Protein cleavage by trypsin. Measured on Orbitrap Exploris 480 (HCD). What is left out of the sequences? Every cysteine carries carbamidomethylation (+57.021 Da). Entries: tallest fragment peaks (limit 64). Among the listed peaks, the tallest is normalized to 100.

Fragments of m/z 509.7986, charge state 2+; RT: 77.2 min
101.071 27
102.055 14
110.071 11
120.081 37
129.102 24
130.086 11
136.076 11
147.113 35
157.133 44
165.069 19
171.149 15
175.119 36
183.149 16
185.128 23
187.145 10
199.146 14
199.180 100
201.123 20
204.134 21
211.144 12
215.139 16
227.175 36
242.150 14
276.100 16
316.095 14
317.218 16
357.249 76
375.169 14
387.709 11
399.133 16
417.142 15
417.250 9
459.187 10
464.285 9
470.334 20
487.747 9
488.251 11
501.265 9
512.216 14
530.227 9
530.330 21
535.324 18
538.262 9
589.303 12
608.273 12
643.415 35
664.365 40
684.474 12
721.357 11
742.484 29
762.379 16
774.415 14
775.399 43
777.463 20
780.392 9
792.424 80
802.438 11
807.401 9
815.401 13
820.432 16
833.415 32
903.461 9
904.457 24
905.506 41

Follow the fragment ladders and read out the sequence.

At charge 2+, a precursor m/z of 509.7986 gives a neutral mass of 1017.583 Da.

Reading from the C-terminal end, the y series starts at water plus a proton (19.018):
y1 147.113: +128.095 = K
y2 204.134: +57.021 = G
y3 317.218: +113.084 = L/I
y4 464.285: +147.067 = F
y5 535.324: +71.039 = A
y6 664.365: +129.041 = E
y7 792.424: +128.059 = Q
y8 905.506: +113.082 = L/I
From the end of the y ladder to the whole peptide (MH+): 113.08 = L/I

With a calculated mass of 1017.586 Da, ILQEAFLGK is the matched peptide. Telling L from I takes more than these masses.

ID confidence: confident, 99%
Annotated peaks: 101.071 is Imm-Q, 102.055 is Imm-E, 120.081 is Imm-F, 129.102 is y1-H2O, 130.086 is y1-NH3, 147.113 is y1, 199.180 is a2, 204.134 is y2, 227.175 is b2, 317.218 is y3, 387.709 is y7-H2O^2+, 464.285 is y4, 535.324 is y5, 664.365 is y6, 774.415 is y7-H2O, 775.399 is y7-NH3, 792.424 is y7, 905.506 is y8